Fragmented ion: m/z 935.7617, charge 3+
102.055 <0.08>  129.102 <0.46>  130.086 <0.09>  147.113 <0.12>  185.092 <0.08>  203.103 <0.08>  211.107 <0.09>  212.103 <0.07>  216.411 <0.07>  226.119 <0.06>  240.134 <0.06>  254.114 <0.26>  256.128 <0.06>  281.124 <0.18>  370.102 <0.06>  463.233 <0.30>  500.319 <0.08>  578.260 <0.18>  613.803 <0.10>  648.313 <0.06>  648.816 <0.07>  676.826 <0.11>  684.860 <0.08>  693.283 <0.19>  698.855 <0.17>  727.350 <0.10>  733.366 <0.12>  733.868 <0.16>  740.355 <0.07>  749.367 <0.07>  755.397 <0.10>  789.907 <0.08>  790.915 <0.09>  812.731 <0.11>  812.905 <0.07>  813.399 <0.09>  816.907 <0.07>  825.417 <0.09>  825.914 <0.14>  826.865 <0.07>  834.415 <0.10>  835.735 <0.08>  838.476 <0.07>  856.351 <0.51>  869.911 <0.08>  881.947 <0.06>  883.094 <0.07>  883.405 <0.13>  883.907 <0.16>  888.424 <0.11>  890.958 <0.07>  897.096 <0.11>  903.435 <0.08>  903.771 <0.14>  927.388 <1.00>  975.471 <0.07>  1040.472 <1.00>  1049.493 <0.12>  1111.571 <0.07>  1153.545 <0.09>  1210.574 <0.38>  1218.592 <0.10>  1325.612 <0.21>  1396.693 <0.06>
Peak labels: 102.055 immonium E; 129.102 y1-H2O; 130.086 y1-NH3; 147.113 y1; 185.092 b2-H2O; 203.103 b2; 212.103 int. PN; 281.124 y5-NH3^2; 370.102 b3; 463.233 y4; 578.260 y5; 693.283 y6; 749.367 b14-H3PO4^2; 812.731 y22^3; 826.865 b15^2; 834.415 b16-H3PO4^2; 856.351 y7; 883.405 b16^2; 883.907 b16^2 M+1; 890.958 b17-H3PO4^2; 927.388 y8; 975.471 b18^2; 1040.472 y9; 1153.545 y10; 1210.574 y11; 1218.592 y22^2; 1325.612 y12
Proposed peptide: TTS(ph)PNKGKEKEAEDGIIAYDDC(cam)GVK (prob. 0.75); TT(ph)SPNKGKEKEAEDGIIAYDDC(cam)GVK (prob. 0.20); T(ph)TSPNKGKEKEAEDGIIAYDDC(cam)GVK (prob. 0.05)
Species: Homo sapiens

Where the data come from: The sample material stems from Homo sapiens. Sample conditions: material: cultured cells (cell line). Acquired on Q Exactive HF.